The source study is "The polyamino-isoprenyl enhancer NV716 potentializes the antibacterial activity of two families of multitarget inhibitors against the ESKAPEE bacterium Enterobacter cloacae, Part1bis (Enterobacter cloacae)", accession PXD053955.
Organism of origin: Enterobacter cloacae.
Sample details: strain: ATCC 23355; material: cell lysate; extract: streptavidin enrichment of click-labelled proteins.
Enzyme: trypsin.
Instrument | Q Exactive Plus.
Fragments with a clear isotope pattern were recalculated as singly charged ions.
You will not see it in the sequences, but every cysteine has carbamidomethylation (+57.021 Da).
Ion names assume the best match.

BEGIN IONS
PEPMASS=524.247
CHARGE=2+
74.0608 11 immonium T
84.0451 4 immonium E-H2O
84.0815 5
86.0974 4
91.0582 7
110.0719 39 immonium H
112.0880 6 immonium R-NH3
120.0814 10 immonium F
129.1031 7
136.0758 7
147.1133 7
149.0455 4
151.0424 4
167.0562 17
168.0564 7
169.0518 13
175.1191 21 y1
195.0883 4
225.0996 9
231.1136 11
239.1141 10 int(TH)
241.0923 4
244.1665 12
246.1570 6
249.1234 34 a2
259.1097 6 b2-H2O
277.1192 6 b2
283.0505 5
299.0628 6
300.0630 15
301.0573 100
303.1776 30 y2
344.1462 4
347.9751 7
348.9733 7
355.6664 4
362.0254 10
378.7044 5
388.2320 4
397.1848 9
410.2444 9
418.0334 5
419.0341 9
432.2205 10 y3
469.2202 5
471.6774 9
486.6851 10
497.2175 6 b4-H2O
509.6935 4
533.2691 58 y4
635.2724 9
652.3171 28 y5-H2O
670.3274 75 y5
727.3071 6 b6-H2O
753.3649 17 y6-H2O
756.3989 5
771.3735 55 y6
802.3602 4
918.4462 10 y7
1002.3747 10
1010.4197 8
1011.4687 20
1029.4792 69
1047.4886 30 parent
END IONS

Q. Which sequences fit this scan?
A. EFTHTEQR
Est. probability: 0.99

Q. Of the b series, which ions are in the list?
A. b2.

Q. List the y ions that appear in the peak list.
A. y1, y2, y3, y4, y5, y6 and y7.

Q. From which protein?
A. Flagellar motor switch protein FliM (DP202_17055, A0A330G6R8), residues 145 to 152; it is shared, with other genes numbering 4.

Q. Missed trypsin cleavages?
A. No, none.